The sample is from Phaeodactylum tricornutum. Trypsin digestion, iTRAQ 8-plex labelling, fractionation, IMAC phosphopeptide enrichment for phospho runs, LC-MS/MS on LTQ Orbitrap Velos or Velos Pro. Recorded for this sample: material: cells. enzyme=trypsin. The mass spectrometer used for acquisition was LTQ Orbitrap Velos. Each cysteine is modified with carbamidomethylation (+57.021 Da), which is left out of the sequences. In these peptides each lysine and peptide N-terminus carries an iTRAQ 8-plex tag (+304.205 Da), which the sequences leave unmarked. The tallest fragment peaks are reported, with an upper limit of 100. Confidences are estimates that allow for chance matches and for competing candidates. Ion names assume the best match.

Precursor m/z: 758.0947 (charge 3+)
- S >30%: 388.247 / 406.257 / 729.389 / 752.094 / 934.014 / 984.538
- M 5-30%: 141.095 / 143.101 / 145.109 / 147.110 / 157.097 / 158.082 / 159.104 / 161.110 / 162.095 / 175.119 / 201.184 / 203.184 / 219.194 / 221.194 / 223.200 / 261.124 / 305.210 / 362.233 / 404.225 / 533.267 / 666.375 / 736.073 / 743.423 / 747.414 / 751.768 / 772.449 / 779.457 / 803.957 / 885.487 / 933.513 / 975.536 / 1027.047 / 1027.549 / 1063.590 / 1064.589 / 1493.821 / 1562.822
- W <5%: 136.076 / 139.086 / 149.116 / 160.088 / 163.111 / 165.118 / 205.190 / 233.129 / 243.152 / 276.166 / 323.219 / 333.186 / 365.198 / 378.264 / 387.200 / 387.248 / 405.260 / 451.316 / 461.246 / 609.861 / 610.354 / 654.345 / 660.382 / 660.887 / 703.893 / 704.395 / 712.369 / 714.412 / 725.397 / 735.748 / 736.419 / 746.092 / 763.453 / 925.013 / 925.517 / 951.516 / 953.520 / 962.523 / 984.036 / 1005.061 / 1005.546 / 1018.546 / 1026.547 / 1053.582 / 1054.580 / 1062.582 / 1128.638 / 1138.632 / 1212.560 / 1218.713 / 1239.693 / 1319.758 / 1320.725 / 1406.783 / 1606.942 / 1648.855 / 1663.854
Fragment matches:
* 136.076 = Y immonium
* 175.119 = y1
* 233.129 = int PY-28
* 261.124 = int PY
* 276.166 = y2
* 305.210 = cleaved tag
* 333.186 = y3
* 365.198 = y7^2+
* 378.264 = a1
* 387.200 = y4-17
* 404.225 = y4
* 406.257 = b1
* 533.267 = y5
* 609.861 = y9^2+
* 660.382 = y10^2+
* 660.887 = y10^2+ M+1
* 666.375 = b3
* 703.893 = y11^2+
* 704.395 = y11^2+ M+1
* 729.389 = y7
* 747.414 = y12^2+
* 752.094 = parent-18^3+
* 772.449 = b9^2+
* 779.457 = b4
* 803.957 = y13^2+
* 885.487 = y14^2+
* 925.013 = y15-18^2+
* 925.517 = y15-18^2+ M+1
* 934.014 = y15^2+
* 953.520 = b6
* 1054.580 = b7
* 1218.713 = y9
* 1319.758 = y10
* 1406.783 = y11
* 1493.821 = y12
Matches:
#1 TPYLSSTGKPVEAGTR: 99%
Modifications: only the fixed ones
Molecular formula: C86[13C]14H166N26[15N]2O31
Calculated mass: 2271.2684 Da
Share of listed intensity explained: 50%
Source protein: Uncharacterized protein (PTTT1_LOCUS44547, A0A8J9TKQ0)
Taxon: Phaeodactylum tricornutum
Precursor neutral mass: 2271.262 Da
Stretches of unproven order: G8-K9, P10-V11